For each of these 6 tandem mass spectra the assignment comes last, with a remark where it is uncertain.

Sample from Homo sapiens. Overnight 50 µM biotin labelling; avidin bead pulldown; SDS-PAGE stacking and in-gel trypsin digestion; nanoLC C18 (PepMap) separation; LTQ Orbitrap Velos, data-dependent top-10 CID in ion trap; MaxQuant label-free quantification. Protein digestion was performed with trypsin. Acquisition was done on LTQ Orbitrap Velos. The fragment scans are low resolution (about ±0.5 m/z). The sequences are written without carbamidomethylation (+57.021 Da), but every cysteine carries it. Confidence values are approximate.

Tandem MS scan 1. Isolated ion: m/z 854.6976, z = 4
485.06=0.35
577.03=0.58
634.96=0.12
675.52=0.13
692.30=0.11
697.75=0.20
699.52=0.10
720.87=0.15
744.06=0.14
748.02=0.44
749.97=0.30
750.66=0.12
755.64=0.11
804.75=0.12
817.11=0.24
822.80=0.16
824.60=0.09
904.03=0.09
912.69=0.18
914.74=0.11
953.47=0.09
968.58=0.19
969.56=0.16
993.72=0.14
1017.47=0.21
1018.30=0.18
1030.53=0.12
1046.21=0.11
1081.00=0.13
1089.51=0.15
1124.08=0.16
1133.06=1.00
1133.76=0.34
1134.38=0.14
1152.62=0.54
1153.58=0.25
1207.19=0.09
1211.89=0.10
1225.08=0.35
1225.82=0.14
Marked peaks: y7 at 675.52, y10 +PPV at 968.58, y10^2 at 485.06, y12 +PS at 1152.62, y12^2 at 577.03, b20^2 at 1017.47, b21^3 +G at 697.75, b22^2 +S at 1089.51, b23^2 +S at 1133.06, b25^2 +PS at 1225.08, b25^3 at 817.11, b28^3 +PPV at 914.74, b7 or b23^3 at 755.64, y12 13C at 1153.58
What it could be: {"TKVPEVTKPSLSQPTAASPIGSSPSPPVN[Deamidated]GGNNAK": 0.35, "TKVPEVTKPSLSQPTAASPIGSSPSPPVNGGN[Deamidated]NAK": 0.10, "TKVPEVTKPSLSQPTAASPIGSSPSPPVNGGNN[Deamidated]AK": 0.10}
The site of the modification is ambiguous.

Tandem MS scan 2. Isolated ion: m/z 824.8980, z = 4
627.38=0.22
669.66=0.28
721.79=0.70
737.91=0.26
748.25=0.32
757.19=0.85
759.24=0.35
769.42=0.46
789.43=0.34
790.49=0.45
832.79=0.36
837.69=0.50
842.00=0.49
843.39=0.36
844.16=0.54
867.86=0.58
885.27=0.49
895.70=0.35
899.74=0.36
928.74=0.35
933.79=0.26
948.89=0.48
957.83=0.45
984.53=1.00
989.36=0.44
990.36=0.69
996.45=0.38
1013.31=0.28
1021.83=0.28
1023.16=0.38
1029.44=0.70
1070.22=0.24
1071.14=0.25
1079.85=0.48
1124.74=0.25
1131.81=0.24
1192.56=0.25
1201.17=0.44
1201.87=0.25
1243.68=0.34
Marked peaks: y18^2 at 957.83, y19^2 +E at 1021.83, y20^2 +D at 1079.85, y27^3 at 933.79, b5 at 627.38, b7 +AA at 769.42, b21-H2O^2 at 1070.22
What it could be: {"LVVWEAAQNGADEGTELASNTHNIAQ[Deamidated]DLSNK": 0.10, "LVVWEAAQNGADEGTELASNTHNIAQDLSN[Deamidated]K": 0.10, "LVVWEAAQNGADEGTELASN[Deamidated]THNIAQDLSNK": 0.10, "LVVWEAAQNGADEGTELASNTHN[Deamidated]IAQDLSNK": 0.10}
The site of the modification is ambiguous.

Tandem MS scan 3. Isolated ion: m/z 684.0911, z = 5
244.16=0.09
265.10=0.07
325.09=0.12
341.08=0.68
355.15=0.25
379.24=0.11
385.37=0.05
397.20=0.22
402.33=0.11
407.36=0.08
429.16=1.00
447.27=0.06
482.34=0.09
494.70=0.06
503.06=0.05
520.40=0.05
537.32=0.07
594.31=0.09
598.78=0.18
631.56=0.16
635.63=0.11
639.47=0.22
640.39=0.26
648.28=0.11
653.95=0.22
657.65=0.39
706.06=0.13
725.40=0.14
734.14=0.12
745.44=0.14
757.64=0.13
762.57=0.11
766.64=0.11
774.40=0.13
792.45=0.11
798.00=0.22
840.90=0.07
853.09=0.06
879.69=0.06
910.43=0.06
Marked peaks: b6 at 537.32, b7 +G at 594.31, b8^2 +S at 341.08
What it could be: {"GGSDGYGSGR[Dimethyl]GFGDGYNGYGGGPGGGNFGGSPGYGGGR": 0.25, "GGSDGYGSGRGFGDGYNGYGGGPGGGNFGGSPGYGGGR[Dimethyl]": 0.10}
The site of the modification is ambiguous.

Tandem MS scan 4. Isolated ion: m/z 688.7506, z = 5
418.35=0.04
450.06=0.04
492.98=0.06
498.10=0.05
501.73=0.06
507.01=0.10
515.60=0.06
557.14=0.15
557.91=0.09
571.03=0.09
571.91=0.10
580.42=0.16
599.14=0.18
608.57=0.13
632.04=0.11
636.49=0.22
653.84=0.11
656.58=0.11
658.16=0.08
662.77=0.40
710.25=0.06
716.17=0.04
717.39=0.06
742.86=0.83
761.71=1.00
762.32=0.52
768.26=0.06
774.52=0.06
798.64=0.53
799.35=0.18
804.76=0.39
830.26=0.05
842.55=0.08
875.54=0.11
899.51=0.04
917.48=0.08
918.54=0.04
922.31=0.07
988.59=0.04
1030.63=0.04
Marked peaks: y6 at 580.42, y20^3 at 710.25, y21^3 +P at 742.86, y22^3 +G at 761.71, b6 at 658.16, b8 +DG at 830.26, b9 +S at 917.48, b10 +L at 1030.63, b12^2 +QG at 608.57, b16^2 at 799.35, b19^2 +QHI at 988.59, y8-H2O at 774.52, b9-H2O at 899.51, b9 13C at 918.54
What it could be: {"GSIDREDGSLQGPIGN[Deamidated]QHIYQPVGKPDPAAPPK": 0.35, "GSIDREDGSLQ[Deamidated]GPIGNQHIYQPVGKPDPAAPPK": 0.30, "GSIDREDGSLQGPIGNQ[Deamidated]HIYQPVGKPDPAAPPK": 0.10, "GSIDREDGSLQGPIGNQHIYQ[Deamidated]PVGKPDPAAPPK": 0.05}
The site of the modification is ambiguous.
From protein: Focal adhesion kinase 1 (PTK2, Q05397); Location: 842-874; Organism: Homo sapiens

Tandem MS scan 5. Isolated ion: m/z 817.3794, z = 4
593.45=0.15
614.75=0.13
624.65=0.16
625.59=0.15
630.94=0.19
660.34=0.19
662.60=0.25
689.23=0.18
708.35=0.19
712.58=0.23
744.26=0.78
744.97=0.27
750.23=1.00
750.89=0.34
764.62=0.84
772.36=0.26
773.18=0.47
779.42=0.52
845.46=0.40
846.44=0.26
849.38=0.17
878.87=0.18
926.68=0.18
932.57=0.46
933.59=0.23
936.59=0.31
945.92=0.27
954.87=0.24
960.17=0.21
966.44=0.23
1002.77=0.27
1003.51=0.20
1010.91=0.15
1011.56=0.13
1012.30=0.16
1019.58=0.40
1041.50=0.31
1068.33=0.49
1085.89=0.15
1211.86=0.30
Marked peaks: y7 at 845.46, y8 +S at 932.57, y9 +S at 1019.58, y21^3 at 744.26, b12^2 at 660.34, b18^2 at 954.87, b20^2 +LN at 1068.33, b20^3 at 712.58, b21^3 +L at 750.23, b22^3 +S at 779.42, b23^2 +S at 1211.86, b27^3 at 960.17, y7 13C at 846.44, y8 13C at 933.59
What it could be: {"EQAQIHNTDGPKN[Deamidated]GNTNSLNLSSPNPM[Oxidation]ENK": 0.45, "EQAQIHNTDGPKNGN[Deamidated]TNSLNLSSPNPM[Oxidation]ENK": 0.10, "EQAQIHNTDGPKNGNTN[Deamidated]SLNLSSPNPM[Oxidation]ENK": 0.10, "EQ[Deamidated]AQIHNTDGPKNGNTNSLNLSSPNPM[Oxidation]ENK": 0.05}
The site of the modification is ambiguous.

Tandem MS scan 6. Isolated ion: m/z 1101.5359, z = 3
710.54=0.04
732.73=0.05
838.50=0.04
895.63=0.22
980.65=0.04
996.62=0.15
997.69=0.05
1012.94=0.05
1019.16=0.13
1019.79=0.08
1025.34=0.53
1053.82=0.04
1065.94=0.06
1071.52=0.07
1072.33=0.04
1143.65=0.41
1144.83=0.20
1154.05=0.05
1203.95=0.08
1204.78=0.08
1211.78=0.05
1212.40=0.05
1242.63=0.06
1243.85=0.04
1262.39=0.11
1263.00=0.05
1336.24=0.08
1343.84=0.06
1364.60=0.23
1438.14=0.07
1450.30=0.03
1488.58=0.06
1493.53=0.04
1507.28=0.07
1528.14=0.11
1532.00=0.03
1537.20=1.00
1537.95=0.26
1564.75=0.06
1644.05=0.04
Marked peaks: y5 at 710.54, y6 +Q at 838.50, y7 +G at 895.63, y8 +T at 996.62, y9 +F at 1143.65, y10 +V at 1242.63, y11 +T at 1343.84, y13 +ST at 1532.00, y20^2 at 1212.40, y21^2 +T at 1263.00, y22^2 +F at 1336.24, y23^2 +G at 1364.60, y26^2 +PTF at 1537.20, y26^3 at 1025.34, b17^2 at 980.65, b26^2 at 1507.28, y8 13C at 997.69, y9 13C at 1144.83
What it could be: {"TQPTFGFTVN[Deamidated]WKFSESTTVFTGQCFIDR": 0.90}
Elemental formula: C151H216N36O46S; From protein: Avidin (AVD, P02701); Location: 84-111; Organism: Gallus gallus; Residues whose order the peaks leave open: T1-Q2, P3-F5, V9-E15, S16-T17, C24-I26, D27-R28